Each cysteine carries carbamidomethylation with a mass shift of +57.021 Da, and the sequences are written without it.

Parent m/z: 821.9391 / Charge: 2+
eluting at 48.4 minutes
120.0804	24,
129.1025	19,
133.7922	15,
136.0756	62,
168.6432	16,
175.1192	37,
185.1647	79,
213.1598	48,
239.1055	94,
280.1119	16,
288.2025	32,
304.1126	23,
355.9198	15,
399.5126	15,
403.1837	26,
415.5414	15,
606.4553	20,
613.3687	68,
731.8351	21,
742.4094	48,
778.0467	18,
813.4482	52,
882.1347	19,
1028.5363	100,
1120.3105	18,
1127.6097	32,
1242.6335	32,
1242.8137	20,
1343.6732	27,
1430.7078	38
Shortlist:
  IVSTDVSQAEPVEIR: 0.99
Elemental formula: C70H119N19O26
Precursor error: +3.8 ppm
Explained intensity: 61%
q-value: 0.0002
Protein's organism: Homo sapiens
Order taken from the database: I1-V2, S7-Q8, P11-E13
Fragment annotation: 175.1192 -> y1, 185.1647 -> a2, 213.1598 -> b2, 288.2025 -> y2, 304.1126 -> internal STD, 403.1837 -> internal VSTD, 613.3687 -> y5, 742.4094 -> y6, 813.4482 -> y7, 1028.5363 -> y9, 1127.6097 -> y10, 1242.6335 -> y11, 1343.6732 -> y12, 1430.7078 -> y13

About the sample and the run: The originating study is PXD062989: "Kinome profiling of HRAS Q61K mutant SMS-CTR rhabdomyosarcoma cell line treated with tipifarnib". Sample: Homo sapiens. Study of adaptive kinome responses to the farnesyltransferase inhibitor tipifarnib in an HRAS Q61K mutant fusion-negative rhabdomyosarcoma cell line. Cells were exposed to 100 nM tipifarnib for 24 or 48 hours, and active kinases were captured by multiplexed kinase inhibitor beads for LC-MS profiling. Experimental condition: strain: SMS-CTR; material: rhabdomyosarcoma cell line; genotype: HRAS Q61K mutant; extract: multiplexed kinase inhibitor bead enrichment. enzyme=trypsin. Tandem mass spectra were obtained on Q Exactive HF by means of HCD fragmentation.